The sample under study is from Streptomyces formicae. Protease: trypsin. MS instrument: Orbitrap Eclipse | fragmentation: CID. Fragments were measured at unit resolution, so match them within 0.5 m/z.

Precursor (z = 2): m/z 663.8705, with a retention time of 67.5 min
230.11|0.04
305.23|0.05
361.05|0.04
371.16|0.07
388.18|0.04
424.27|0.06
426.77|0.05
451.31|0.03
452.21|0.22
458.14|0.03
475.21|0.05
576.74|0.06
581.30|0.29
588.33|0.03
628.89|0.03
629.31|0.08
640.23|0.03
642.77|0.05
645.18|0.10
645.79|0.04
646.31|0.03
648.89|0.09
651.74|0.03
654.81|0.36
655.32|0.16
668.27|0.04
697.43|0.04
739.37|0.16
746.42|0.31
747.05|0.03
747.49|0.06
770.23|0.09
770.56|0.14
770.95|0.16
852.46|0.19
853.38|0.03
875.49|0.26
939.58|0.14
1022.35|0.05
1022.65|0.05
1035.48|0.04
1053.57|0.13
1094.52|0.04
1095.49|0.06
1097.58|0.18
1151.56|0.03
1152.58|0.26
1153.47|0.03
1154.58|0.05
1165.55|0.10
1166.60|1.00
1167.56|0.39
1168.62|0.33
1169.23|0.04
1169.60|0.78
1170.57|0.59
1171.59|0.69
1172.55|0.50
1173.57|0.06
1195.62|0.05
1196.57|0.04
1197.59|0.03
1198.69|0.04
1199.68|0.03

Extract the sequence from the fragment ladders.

A precursor at m/z 663.8705 with charge 2+ means a neutral mass of 1325.726 Da.

y ions, from the C-terminus, starting at water plus a proton (19.018):
y ion 388.18: +369.16 = a gap, left open
y ion 475.21: +87.03 = S
y ion 588.33: +113.12 = L/I
y ion 746.42: +158.09 = a gap that may be A + S, or G + T (this step gives no order)
y ion 875.49: +129.07 = E
From the last y ion to the intact peptide (MH+): 451.24 = F with the terminal +304.21

b ladder (N-terminus first), start = proton (1.007):
b1 452.21: +451.20 = F with the terminal +304.21
b2 581.30: +129.09 = E
b3 668.27: +86.97 = S
b4 739.37: +71.10 = A
b5 852.46: +113.09 = L/I
b6 939.58: +87.12 = S
b7 1053.57: +113.99 = N
b8 1152.58: +99.01 = V
From the final b ion to the whole peptide (MH+ minus water): 156.14 = R

Peptide matched to the spectrum: (tmtpro)-FESALSNVR, computed mass 1325.726 Da. These steps cannot tell L from I.

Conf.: 99%
Peak annotations: y3 at 388.18; y4 at 475.21; y5 at 588.33; y7 at 746.42; y8 at 875.49; b1 at 452.21; b2 at 581.30; b3 at 668.27; b4 at 739.37; b5 at 852.46; b6 at 939.58; b7 at 1053.57; b8 at 1152.58; y3-NH3 at 371.16; y4-NH3 at 458.14; b7-H2O at 1035.48; a1 at 424.27; p-H2O++ at 654.81; b5 iso1 at 853.38; b8 iso1 at 1153.47